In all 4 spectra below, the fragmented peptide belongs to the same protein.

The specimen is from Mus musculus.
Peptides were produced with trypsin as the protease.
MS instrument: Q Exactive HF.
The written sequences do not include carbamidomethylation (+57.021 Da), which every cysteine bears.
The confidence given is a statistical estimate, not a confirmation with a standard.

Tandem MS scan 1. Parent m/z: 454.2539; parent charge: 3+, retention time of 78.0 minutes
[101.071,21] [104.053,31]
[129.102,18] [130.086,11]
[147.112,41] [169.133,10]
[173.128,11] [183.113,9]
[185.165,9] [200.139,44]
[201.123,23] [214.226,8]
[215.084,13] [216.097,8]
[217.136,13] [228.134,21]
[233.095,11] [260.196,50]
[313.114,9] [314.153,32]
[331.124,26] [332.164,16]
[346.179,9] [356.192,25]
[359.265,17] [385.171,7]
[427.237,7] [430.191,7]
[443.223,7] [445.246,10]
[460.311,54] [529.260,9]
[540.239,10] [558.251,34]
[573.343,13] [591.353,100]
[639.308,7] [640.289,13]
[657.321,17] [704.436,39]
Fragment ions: {"147.112": "y1 +K", "260.196": "y2 +I", "359.265": "y3 +V", "460.311": "y4 +T", "591.353": "y5 +M", "704.436": "y6 +L", "228.134": "b2 +NL", "356.192": "b3 +Q", "443.223": "b4 +S", "558.251": "b5 +D", "657.321": "b6 +V", "129.102": "y1-H2O", "130.086": "y1-NH3", "573.343": "y5-H2O", "540.239": "b5-H2O", "639.308": "b6-H2O", "640.289": "b6-NH3", "200.139": "a2", "173.128": "internal TV-CO", "183.113": "internal TV-H2O", "201.123": "internal TV", "215.084": "internal MT-H2O", "216.097": "internal QS", "233.095": "internal MT", "313.114": "internal QSD-H2O", "314.153": "internal MTV-H2O", "331.124": "internal QSD", "332.164": "internal MTV", "346.179": "internal LMT", "430.191": "internal QSDV", "445.246": "internal VLMT", "101.071": "Imm-Q", "104.053": "Imm-M"}
Leading candidate: NLQSDVLMTVIK
How sure: very high

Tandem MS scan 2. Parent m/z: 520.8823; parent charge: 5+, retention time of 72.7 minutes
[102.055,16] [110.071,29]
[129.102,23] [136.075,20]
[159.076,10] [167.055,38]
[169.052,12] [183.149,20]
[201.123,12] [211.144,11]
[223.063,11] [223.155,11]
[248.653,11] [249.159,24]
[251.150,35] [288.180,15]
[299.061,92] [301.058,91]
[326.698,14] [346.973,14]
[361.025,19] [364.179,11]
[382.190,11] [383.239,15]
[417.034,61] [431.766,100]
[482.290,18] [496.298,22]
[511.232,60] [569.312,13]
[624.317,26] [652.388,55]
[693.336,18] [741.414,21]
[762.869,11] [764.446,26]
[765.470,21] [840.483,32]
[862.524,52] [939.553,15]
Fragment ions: {"496.298": "y4", "248.653": "y4(2+)", "652.388": "y6 +GV", "326.698": "y6(2+)", "765.470": "y7 +L", "383.239": "y7(2+)", "862.524": "y8 +P", "431.766": "y8(2+)", "288.180": "y8(3+)", "482.290": "y9(2+) +T", "569.312": "y15(3+)", "251.150": "b2 +HL", "382.190": "b3 +M", "511.232": "b4 +E", "624.317": "b5 +L", "762.869": "b13(2+)", "364.179": "b3-H2O", "693.336": "b6-H2O", "223.155": "a2", "159.076": "internal SA", "183.149": "internal PL-CO", "201.123": "internal LS", "211.144": "internal PL", "102.055": "Imm-E", "110.071": "Imm-H"}
Leading candidate: HLMELSALDKQEELTPLGVHLAR
How sure: very high

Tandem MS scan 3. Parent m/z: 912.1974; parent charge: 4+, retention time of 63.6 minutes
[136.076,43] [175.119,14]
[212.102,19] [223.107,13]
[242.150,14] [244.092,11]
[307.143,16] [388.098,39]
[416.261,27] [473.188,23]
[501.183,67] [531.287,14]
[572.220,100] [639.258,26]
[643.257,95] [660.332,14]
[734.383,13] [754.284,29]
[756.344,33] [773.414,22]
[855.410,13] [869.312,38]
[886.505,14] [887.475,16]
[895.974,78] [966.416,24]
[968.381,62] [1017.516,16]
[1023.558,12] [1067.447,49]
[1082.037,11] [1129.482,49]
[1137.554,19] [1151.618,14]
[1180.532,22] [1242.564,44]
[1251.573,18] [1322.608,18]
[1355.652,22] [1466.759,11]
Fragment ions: {"175.119": "y1 +R", "416.261": "y3 +LQ", "531.287": "y4 +D", "660.332": "y5 +E", "773.414": "y6 +L", "886.505": "y7 +L", "1023.558": "y8 +H", "1151.618": "y9 +Q", "1466.759": "y12 +SLD", "895.974": "y15(2+) +PNL", "1017.516": "y17(2+) +NE", "1082.037": "y18(2+) +E", "966.416": "b8", "1129.482": "b9 +Y", "1242.564": "b10 +L", "1355.652": "b11 +L", "1137.554": "y19-NH3(2+)", "223.107": "a2", "212.102": "internal PN", "242.150": "internal LQ", "244.092": "internal EN", "136.076": "Imm-Y"}
Leading candidate: SYIDRDSEYLLQENEPNLSLDQHLLEDLQR
How sure: very high

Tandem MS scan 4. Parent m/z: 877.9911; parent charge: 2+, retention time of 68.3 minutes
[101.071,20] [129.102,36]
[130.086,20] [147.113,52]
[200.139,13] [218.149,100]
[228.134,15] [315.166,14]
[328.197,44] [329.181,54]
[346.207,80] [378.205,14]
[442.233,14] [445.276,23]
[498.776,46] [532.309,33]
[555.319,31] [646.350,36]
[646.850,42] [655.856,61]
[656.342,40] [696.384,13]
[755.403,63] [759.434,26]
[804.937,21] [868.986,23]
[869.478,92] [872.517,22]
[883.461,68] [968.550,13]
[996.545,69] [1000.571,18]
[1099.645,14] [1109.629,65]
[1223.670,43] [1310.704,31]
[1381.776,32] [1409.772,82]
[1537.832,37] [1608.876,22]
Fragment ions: {"147.113": "y1 +K", "218.149": "y2 +A", "346.207": "y3 +Q", "445.276": "y4 +V", "532.309": "y5 +S", "646.350": "y6 +N", "759.434": "y7 +L", "872.517": "y8 +L", "1000.571": "y9 +Q", "1099.645": "y10 +V", "755.403": "b6", "883.461": "b7 +Q", "442.233": "b7(2+)", "996.545": "b8 +L", "498.776": "b8(2+)", "1109.629": "b9 +L", "555.319": "b9(2+)", "1223.670": "b10 +N", "1310.704": "b11 +S", "655.856": "b11(2+)", "1409.772": "b12 +V", "1537.832": "b13 +Q", "1608.876": "b14 +A", "804.937": "b14(2+)", "129.102": "y1-H2O", "130.086": "y1-NH3", "200.139": "y2-H2O", "328.197": "y3-H2O", "329.181": "y3-NH3", "646.850": "b11-H2O(2+)", "696.384": "b12-H2O(2+)", "968.550": "a8", "1381.776": "a12", "868.986": "prec-H2O(2+)", "869.478": "prec-NH3(2+)", "228.134": "internal VQ", "315.166": "internal LNS", "101.071": "Imm-Q"}
Leading candidate: REEQIVQLLNSVQAK
How sure: very high

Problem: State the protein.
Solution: ATP-dependent DNA/RNA helicase DHX36 (Dhx36, Q8VHK9).

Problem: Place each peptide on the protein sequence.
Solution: REEQIVQLLNSVQAK (84-98), SYIDRDSEYLLQENEPNLSLDQHLLEDLQR (154-183), NLQSDVLMTVIK (333-344), HLMELSALDKQEELTPLGVHLAR (666-688).

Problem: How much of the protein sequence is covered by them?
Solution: Sequence coverage is 8% (80 of 1001 residues).